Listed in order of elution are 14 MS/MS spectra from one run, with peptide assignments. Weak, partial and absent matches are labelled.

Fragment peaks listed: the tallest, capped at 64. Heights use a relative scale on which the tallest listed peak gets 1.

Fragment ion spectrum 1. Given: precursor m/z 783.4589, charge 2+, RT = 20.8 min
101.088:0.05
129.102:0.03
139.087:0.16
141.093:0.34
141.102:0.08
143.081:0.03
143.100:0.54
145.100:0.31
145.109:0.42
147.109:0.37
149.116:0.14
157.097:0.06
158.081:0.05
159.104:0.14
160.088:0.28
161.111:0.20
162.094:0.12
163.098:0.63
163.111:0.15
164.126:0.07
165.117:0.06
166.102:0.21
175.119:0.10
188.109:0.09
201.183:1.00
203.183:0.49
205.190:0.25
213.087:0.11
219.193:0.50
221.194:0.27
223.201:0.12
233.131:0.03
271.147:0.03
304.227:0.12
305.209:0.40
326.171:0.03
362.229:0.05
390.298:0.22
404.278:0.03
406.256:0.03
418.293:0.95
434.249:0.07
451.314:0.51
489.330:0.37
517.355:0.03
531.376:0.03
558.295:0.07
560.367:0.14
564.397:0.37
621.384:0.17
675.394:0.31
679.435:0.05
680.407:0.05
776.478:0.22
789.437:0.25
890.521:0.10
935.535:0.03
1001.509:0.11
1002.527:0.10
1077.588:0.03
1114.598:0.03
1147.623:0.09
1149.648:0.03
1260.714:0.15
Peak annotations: 305.209 tag ion, 326.171 internal PDL, 390.298 a1, 418.293 b1, 451.314 y1, 489.330 b2, 560.367 b3, 564.397 y2, 675.394 b4, 679.435 y3, 776.478 y4, 789.437 b5, 890.521 y5, 1001.509 b7, 1114.598 b8, 1147.623 y8
Leading candidate: (itraq8)-IAADNPDLK(itraq8) as its M+1 isotope, 99%

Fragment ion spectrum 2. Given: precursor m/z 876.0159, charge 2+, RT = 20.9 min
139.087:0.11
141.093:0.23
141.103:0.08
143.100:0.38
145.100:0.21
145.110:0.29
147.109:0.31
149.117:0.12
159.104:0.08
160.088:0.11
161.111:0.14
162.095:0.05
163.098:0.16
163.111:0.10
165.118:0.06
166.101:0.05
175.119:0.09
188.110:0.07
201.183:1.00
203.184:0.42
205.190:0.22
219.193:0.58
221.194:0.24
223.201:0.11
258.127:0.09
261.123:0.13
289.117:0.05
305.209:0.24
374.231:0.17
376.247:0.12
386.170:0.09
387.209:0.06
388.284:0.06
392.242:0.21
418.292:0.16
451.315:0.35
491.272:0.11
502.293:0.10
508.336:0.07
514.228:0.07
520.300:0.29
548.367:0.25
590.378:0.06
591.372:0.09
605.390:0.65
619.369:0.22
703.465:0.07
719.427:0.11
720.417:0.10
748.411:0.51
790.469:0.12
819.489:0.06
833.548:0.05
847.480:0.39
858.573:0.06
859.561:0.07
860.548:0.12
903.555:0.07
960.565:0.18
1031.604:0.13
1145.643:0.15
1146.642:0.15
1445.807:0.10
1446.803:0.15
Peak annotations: 305.209 tag ion, 392.242 b1, 451.315 y1, 502.293 b2-H2O, 508.336 y2, 520.300 b2, 591.372 a3, 605.390 y3, 619.369 b3, 719.427 y4, 720.417 a4, 748.411 b4, 790.469 y5, 819.489 a5, 847.480 b5, 903.555 y6, 960.565 b6, 1031.604 b7, 1145.643 b8, 1146.642 b8 iso1
Leading candidate: (itraq8)-SQVEVIANPGK(itraq8) as its M+1 isotope, 99%

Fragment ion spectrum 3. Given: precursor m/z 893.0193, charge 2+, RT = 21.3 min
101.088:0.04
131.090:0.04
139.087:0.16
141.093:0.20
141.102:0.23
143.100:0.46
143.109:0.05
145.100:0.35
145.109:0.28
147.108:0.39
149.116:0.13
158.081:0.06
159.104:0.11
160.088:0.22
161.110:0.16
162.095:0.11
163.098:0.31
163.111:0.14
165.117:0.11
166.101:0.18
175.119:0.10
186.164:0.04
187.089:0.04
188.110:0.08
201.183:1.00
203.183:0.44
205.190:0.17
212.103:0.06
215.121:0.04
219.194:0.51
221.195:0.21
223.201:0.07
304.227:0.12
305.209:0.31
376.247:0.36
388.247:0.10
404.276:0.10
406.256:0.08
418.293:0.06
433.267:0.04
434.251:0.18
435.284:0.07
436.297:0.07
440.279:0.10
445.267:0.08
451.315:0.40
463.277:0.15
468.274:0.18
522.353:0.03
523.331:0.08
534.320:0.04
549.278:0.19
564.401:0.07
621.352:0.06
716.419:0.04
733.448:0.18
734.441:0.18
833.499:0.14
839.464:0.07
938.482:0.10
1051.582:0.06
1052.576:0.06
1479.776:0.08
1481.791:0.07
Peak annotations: 305.209 tag ion, 376.247 b1, 435.284 a2, 445.267 b2-H2O, 451.315 y1, 463.277 b2, 522.353 y2, 716.419 y4-NH3, 733.448 y4, 938.482 b7, 1051.582 b8
Leading candidate: (itraq8)-ASPTGGYLPNAK(itraq8) as its M+1 isotope, 70%

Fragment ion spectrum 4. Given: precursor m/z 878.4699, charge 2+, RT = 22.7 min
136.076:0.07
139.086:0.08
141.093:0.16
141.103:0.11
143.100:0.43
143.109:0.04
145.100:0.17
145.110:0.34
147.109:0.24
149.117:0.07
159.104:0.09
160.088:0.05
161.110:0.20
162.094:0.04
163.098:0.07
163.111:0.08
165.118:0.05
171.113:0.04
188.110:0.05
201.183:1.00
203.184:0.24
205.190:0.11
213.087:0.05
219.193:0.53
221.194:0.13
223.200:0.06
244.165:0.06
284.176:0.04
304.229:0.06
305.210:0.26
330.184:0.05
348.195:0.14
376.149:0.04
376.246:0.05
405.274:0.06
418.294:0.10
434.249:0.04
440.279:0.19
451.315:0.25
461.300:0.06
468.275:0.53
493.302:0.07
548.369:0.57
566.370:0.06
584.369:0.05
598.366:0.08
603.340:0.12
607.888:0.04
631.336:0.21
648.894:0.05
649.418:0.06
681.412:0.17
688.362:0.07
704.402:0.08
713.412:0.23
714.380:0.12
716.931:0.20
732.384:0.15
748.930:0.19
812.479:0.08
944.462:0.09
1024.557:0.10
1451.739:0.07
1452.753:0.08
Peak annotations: 136.076 Imm-Y, 305.210 tag ion, 376.149 internal PDY, 440.279 a1, 451.315 y1, 468.275 b1, 548.369 y2, 603.340 a2, 631.336 b2, 649.418 y3, 714.380 b3-H2O, 732.384 b3, 812.479 y4, 944.462 b5, 1024.557 y6
Leading candidate: (itraq8)-YYTPDYTPK(itraq8), 99%

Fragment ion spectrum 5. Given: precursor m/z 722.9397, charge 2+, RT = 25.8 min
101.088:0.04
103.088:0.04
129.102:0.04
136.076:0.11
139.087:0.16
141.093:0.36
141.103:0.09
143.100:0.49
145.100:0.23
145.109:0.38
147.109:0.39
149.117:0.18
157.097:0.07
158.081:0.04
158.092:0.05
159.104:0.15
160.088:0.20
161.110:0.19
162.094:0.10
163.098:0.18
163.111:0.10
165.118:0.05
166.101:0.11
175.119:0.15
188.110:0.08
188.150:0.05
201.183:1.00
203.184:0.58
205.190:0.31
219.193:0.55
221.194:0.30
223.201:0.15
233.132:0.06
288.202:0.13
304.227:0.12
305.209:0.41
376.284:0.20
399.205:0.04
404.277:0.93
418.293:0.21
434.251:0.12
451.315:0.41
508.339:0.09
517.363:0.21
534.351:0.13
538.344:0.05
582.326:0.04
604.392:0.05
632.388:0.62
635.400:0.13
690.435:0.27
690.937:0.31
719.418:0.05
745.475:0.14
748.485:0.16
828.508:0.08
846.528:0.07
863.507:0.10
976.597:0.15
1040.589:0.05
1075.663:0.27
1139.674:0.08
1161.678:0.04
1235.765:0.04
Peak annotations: 305.209 tag ion, 376.284 a1, 404.277 b1, 451.315 y1, 517.363 b2, 534.351 y2-CH4SO, 604.392 a3, 632.388 b3, 635.400 y3-CH4SO, 690.435 prec-CH4SO(2+), 690.937 prec-CH4SO(2+) iso1, 745.475 b4, 748.485 y4-CH4SO, 828.508 b5-H2O, 846.528 b5, 863.507 y5-CH4SO, 976.597 y6-CH4SO, 1040.589 y6
Leading candidate: (itraq8)-VLDITM(ox)K(itraq8) as its M+1 isotope, 99%

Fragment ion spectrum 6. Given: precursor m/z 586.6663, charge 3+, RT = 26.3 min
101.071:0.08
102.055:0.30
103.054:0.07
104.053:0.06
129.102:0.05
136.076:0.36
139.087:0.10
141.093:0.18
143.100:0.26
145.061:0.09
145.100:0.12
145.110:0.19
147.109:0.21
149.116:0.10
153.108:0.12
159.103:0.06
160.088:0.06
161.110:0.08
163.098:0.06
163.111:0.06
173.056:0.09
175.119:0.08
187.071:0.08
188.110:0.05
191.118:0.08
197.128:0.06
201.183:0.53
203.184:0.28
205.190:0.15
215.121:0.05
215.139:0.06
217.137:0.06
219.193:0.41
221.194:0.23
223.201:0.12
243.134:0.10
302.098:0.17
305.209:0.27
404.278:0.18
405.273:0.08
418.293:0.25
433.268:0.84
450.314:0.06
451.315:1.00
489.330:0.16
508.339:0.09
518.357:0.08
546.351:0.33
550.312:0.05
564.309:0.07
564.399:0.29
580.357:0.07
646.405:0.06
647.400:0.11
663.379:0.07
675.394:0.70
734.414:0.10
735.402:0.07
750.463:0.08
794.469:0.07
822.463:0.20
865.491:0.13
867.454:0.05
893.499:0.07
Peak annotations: 101.071 Imm-Q, 102.055 Imm-E, 305.209 tag ion, 405.273 a1, 433.268 b1, 451.315 y1, 518.357 a2, 546.351 b2, 564.399 y2, 794.469 a4, 822.463 b4
Leading candidate: (itraq8)-QLFEQ(deam)QN(deam)IK(itraq8), 30%; or (itraq8)-QLFEQQ(deam)N(deam)IK(itraq8), 30%; or (itraq8)-QLFEQ(deam)Q(deam)NIK(itraq8), 25%; or (itraq8)-QLFEQQ(deam)NIK(itraq8) as its M+1 isotope, 5%

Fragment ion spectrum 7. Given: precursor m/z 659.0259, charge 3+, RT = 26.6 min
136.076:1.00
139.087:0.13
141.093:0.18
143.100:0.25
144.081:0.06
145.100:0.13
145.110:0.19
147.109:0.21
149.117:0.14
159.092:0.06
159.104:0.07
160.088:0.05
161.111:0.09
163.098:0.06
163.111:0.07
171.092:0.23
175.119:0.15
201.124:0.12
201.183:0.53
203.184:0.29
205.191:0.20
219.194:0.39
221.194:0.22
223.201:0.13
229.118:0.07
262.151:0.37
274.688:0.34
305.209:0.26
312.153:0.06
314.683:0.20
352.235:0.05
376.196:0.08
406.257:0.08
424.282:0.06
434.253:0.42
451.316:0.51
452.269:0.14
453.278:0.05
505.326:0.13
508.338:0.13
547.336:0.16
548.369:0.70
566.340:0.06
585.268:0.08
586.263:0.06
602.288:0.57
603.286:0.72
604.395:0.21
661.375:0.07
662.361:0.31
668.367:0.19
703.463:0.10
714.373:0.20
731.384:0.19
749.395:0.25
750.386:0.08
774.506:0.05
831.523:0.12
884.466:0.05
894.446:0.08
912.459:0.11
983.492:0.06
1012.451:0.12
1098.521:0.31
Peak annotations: 136.076 Imm-Y, 274.688 y2(2+), 305.209 tag ion, 406.257 a1, 434.253 b1, 451.316 y1, 547.336 b2, 548.369 y2, 662.361 b3, 714.373 y10(2+), 731.384 b4-H2O, 749.395 b4, 884.466 a5, 894.446 b5-H2O, 912.459 b5, 983.492 b6, 1098.521 b7
Leading candidate: (itraq8)-EIDSYADLTNPK(itraq8) as its M+1 isotope, 95%

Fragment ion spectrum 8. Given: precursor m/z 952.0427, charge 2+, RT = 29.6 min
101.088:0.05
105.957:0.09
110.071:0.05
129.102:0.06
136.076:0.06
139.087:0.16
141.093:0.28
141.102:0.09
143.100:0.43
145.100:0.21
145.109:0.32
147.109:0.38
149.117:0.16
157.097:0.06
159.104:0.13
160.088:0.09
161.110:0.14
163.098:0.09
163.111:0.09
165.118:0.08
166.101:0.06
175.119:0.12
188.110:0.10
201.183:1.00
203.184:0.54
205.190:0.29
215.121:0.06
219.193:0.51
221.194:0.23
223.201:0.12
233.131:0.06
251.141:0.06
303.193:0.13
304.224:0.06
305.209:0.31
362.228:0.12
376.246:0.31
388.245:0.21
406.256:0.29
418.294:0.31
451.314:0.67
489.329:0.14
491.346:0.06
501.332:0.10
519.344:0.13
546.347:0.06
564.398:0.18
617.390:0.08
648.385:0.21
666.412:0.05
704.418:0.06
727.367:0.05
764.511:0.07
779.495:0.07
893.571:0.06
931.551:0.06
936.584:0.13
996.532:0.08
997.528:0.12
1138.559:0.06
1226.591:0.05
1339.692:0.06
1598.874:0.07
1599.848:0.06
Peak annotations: 305.209 tag ion, 406.256 b1, 451.314 y1, 491.346 a2, 501.332 b2-H2O, 519.344 b2, 564.398 y2, 648.385 b3, 764.511 y4, 1138.559 b7
Leading candidate: (itraq8)-TIEFNNDSILK(itraq8) as its M+1 isotope, 99%

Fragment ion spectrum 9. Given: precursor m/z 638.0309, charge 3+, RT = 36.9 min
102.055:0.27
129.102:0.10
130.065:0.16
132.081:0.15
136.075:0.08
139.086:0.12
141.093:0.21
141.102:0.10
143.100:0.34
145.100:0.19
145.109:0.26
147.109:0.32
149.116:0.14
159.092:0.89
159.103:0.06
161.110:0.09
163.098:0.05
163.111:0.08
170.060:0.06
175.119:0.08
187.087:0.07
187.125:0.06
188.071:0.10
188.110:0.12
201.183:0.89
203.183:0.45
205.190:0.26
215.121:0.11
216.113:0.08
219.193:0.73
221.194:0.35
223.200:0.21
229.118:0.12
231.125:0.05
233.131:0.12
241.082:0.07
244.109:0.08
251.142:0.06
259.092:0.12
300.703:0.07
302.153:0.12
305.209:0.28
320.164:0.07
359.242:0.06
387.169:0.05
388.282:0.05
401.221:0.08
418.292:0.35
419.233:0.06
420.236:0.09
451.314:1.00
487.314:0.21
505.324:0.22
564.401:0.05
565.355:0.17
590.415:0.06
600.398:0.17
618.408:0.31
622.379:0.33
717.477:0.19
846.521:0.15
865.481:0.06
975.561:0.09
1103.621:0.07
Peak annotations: 102.055 Imm-E, 159.092 Imm-W, 305.209 tag ion, 418.292 b1, 451.314 y1, 487.314 b2-H2O, 505.324 b2, 565.355 y2, 590.415 a3, 600.398 b3-H2O, 618.408 b3, 622.379 y3, 717.477 b4, 846.521 b5, 865.481 y5, 975.561 b6, 1103.621 b8
Leading candidate: (itraq8)-LSIVEEAGWGNK(itraq8) as its M+1 isotope, 99%

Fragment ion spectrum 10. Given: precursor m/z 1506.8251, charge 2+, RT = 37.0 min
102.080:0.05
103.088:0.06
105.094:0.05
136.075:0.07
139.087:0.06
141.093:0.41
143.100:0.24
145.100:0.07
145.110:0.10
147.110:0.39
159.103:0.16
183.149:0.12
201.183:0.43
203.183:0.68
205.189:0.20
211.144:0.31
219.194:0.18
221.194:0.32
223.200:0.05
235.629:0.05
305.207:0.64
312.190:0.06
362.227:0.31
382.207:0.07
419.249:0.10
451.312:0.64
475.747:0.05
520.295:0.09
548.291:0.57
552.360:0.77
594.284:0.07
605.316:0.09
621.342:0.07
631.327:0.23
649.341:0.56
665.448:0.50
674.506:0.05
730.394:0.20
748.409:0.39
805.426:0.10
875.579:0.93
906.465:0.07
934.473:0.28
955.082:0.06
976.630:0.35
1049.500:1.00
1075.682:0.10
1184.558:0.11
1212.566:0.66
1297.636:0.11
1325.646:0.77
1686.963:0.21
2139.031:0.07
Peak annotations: 136.075 Imm-Y, 183.149 internal LP-CO, 211.144 internal LP, 312.190 internal TPI, 362.227 b1, 382.207 internal PLGN, 419.249 b2, 451.312 y1, 520.295 a3, 548.291 b3, 552.360 y2, 621.342 a4, 631.327 b4-H2O, 649.341 b4, 665.448 y3, 730.394 b5-H2O, 748.409 b5, 805.426 b6, 875.579 y5, 934.473 b7, 976.630 y6, 1049.500 b8, 1075.682 y7, 1184.558 a9, 1212.566 b9, 1325.646 b10, 1686.963 y13
Leading candidate: (itraq8)-GGETVGEDYLPLGNTEVTPIITK(itraq8) as its M+1 isotope, 99%

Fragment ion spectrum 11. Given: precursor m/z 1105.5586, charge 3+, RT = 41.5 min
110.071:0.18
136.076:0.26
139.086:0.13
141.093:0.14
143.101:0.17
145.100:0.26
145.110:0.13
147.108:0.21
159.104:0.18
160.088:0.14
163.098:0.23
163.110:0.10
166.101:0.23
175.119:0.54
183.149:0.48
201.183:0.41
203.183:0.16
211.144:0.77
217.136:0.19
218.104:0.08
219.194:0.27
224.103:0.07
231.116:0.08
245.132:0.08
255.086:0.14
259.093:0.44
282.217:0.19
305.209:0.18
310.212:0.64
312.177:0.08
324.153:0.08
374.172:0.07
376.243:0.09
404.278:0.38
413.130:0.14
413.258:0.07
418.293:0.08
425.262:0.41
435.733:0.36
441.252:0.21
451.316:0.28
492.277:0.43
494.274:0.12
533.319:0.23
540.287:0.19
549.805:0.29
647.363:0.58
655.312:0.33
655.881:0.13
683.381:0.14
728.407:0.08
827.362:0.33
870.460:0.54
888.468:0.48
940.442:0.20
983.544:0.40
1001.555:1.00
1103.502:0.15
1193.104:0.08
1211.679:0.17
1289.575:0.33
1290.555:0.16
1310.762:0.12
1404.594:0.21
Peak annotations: 110.071 Imm-H, 136.076 Imm-Y, 175.119 y1, 183.149 internal IP-CO, 211.144 internal IP, 217.136 internal MI-CO, 231.116 internal VM, 245.132 internal MI, 305.209 tag ion, 310.212 internal PLV, 312.177 y2, 374.172 internal MIE, 404.278 b1, 425.262 y3, 441.252 internal PLVM, 533.319 b2, 540.287 y4, 647.363 b3, 655.312 y5, 827.362 y7, 870.460 b6-H2O, 888.468 b6, 940.442 y8, 983.544 b7-H2O, 1001.555 b7, 1103.502 y9, 1211.679 b9, 1289.575 y11, 1310.762 b10, 1404.594 y12
Leading candidate: (itraq8)-VENPGSIPLVMIEVQN(deam)GEYLGDDDIHR, 70%; or (itraq8)-VENPGSIPLVMIEVQNGEYLGDDDIHR as its M+1 isotope, 15%
The 1 Da shift has two readings: isotope or deamidation.

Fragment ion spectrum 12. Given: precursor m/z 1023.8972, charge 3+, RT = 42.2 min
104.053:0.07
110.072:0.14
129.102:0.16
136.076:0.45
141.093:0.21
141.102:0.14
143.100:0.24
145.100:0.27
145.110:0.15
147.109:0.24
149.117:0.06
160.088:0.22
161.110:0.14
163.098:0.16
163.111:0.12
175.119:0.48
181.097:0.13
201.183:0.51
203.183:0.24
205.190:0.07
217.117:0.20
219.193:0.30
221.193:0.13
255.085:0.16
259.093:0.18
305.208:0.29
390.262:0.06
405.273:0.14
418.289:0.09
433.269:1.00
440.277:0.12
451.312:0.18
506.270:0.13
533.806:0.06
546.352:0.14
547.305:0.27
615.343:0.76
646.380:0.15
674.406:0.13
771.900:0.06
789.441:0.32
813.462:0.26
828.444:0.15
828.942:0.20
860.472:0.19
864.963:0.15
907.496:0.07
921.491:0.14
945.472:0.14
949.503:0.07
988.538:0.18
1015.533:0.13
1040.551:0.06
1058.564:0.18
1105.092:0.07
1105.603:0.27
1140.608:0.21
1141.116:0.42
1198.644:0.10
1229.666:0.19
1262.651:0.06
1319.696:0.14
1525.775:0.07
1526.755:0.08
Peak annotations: 136.076 Imm-Y, 175.119 y1, 305.208 tag ion, 405.273 a1, 433.269 b1, 506.270 y4, 533.806 y9(2+), 546.352 b2, 615.343 y10(2+), 674.406 b3, 771.900 y13(2+), 789.441 b4, 813.462 y7, 828.444 y14(2+), 828.942 y14(2+) iso1, 860.472 b5, 949.503 y16(2+), 1040.551 b7-H2O, 1058.564 b7, 1105.092 y19(2+), 1105.603 y19(2+) iso1, 1140.608 y20(2+), 1141.116 y20(2+) iso1, 1229.666 y10, 1525.775 y13-NH3
Leading candidate: (itraq8)-QLQDAPTILELPTDYPRPPIPSFR as its M+1 isotope, 99%

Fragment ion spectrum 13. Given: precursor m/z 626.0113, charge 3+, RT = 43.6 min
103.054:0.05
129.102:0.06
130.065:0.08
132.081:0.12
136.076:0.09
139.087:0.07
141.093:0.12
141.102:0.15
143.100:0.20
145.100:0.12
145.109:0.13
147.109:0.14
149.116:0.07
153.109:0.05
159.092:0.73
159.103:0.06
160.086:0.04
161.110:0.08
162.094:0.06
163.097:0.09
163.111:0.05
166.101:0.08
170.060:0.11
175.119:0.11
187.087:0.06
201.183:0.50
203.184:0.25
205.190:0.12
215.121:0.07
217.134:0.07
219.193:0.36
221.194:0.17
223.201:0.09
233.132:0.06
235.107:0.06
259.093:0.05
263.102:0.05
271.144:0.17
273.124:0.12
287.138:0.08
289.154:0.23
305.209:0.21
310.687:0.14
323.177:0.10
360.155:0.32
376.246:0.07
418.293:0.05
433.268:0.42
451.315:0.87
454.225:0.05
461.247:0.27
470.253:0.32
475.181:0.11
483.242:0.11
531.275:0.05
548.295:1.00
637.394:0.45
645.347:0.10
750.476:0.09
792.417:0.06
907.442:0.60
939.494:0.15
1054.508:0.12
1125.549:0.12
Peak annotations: 159.092 Imm-W, 235.107 internal FD-CO, 263.102 internal FD, 305.209 tag ion, 310.687 y2-NH3(2+), 360.155 internal DPF, 433.268 b1, 451.315 y1, 475.181 internal DPFD, 548.295 b2, 637.394 y2, 645.347 b3, 750.476 y3, 792.417 b4, 907.442 b5, 1054.508 b6, 1125.549 b7
Leading candidate: (itraq8)-QDPFDFALWK(itraq8) as its M+1 isotope, 99%

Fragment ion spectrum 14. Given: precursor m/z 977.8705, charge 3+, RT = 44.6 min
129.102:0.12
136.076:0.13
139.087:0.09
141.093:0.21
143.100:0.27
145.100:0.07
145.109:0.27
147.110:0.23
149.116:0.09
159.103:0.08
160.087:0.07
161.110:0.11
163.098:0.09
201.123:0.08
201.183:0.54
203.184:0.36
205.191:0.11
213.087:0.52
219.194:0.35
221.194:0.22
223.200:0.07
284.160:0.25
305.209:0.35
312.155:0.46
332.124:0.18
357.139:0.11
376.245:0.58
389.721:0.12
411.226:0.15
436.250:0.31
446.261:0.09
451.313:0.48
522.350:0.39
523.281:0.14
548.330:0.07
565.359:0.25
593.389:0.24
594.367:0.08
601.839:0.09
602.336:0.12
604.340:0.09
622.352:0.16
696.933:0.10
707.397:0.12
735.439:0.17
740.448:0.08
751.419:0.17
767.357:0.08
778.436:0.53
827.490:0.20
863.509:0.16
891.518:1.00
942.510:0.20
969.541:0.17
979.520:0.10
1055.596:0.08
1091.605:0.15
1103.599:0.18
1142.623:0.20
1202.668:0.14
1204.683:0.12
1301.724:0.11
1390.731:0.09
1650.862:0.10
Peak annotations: 305.209 tag ion, 312.155 internal PDV, 376.245 b1, 451.313 y1, 522.350 y2, 593.389 y3, 707.397 b4, 740.448 y4, 778.436 b5, 827.490 y5, 891.518 b6, 942.510 y6, 1055.596 y7, 1103.599 b8, 1142.623 y8, 1202.668 b9, 1301.724 b10
Leading candidate: (itraq8)-APSFALPDVVSGETISLDSFAAK(itraq8) as its M+1 isotope, 99%

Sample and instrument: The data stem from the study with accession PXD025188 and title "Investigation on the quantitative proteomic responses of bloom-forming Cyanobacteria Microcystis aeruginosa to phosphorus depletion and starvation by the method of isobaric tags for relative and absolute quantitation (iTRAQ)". Sample source (organism): Microcystis aeruginosa. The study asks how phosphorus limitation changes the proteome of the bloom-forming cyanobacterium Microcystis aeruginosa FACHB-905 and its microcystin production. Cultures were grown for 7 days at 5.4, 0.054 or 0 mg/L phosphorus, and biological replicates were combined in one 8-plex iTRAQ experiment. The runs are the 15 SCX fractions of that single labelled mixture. Sample conditions: strain: FACHB-905; material: cells; medium: BG-11 with varied phosphorus; time: 7 days; mixed conditions: phosphorus 5.4 mg/L (2 replicates), 0.054 mg/L (3 replicates), 0 mg/L (3 replicates); fraction: SCX fraction 6. The proteins were cleaved with trypsin. Measured on Q Exactive HF (HCD).